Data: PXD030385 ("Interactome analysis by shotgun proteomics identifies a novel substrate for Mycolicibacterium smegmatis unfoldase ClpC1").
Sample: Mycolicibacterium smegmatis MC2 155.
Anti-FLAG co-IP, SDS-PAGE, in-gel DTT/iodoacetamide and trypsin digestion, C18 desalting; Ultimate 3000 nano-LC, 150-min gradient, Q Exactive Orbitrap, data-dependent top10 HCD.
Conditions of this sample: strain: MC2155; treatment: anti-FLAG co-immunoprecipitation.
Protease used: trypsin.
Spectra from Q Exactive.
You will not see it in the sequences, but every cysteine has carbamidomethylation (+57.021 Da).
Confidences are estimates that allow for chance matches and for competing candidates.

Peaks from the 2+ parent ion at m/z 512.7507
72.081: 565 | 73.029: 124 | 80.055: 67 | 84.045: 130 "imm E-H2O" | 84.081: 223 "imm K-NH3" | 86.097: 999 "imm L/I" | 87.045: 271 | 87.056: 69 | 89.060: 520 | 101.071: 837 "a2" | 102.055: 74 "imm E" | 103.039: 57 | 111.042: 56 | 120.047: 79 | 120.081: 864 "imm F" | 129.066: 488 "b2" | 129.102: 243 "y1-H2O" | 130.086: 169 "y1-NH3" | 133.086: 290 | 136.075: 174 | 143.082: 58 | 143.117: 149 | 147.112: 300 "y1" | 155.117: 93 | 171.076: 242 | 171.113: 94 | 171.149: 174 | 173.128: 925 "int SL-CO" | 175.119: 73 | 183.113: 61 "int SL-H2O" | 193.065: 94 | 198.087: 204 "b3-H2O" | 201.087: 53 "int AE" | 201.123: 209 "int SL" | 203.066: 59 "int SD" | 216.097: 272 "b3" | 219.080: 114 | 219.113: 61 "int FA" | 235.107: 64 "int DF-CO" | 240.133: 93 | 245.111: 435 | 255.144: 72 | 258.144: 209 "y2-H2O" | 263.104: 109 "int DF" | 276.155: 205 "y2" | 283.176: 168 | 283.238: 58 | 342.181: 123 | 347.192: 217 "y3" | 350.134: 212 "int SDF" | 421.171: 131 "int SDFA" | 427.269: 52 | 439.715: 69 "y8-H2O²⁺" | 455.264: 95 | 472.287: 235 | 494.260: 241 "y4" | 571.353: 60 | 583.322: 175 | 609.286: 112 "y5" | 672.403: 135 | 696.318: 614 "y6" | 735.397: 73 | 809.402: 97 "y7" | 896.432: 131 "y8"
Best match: GASLSDFAEK
Confidence in the match: very strong, 99%
Other contenders: none close
Modified residues: none
Chemical formula: C44H69N11O17
Theoretical neutral mass: 1023.4873 Da
Matched intensity: 63%
Protein: Translation initiation factor IF-2 (infB, I7FJV9)
Location: 348-357